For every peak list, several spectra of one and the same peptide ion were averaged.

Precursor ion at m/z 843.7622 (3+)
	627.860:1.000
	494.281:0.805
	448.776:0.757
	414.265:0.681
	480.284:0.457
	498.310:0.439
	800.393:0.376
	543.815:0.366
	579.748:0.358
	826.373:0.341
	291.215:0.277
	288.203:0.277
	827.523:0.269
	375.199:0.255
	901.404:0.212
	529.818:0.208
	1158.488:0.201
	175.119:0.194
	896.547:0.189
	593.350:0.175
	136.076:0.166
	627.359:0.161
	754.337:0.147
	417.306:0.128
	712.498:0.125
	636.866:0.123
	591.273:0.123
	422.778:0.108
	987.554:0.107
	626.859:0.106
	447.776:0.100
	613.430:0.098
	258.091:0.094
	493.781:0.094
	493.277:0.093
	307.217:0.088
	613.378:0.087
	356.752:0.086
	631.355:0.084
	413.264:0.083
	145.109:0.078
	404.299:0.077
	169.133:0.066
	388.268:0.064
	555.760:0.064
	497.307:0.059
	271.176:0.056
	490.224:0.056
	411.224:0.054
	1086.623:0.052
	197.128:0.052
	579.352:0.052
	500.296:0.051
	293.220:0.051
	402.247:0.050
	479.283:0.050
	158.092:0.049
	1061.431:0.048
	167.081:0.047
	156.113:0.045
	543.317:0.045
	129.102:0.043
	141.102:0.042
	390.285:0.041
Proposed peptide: (+144.10)-K(+144.10)PVVDC(+57.02)VVSVPC(+57.02)FYTDAER (99%)
Monoisotopic mass: 2528.2647 Da | Bonds covered: 16 of 18 | Residues the ladder does not order: P2-V3, A17-E18
Fragment annotation: immonium Y (136.076) | cleaved tag (145.109) | y1-NH3 (158.092) | int PV-CO (169.133) | y1 (175.119) | int PV (197.128) | int PC(+57.02) (258.091) | b3^2 (307.217) | b4^2 (356.752) | y3 (375.199) | int PVVD (411.224) | b5^2 (414.265) | b1 (417.306) | y4 (490.224) | b6^2 (494.281) | b7^2 (543.815) | y9^2 (579.748) | y5 (591.273) | b8^2 (593.350) | b3 (613.430) | b9-H2O^2 (627.860) | b9^2 (636.866) | b4 (712.498) | y6 (754.337) | b5 (827.523) | y7 (901.404) | b6 (987.554) | y8 (1061.431) | b7 (1086.623) | y9 (1158.488)

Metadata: The analysed material came from Plasmodium falciparum. Note that fragmentation was by HCD.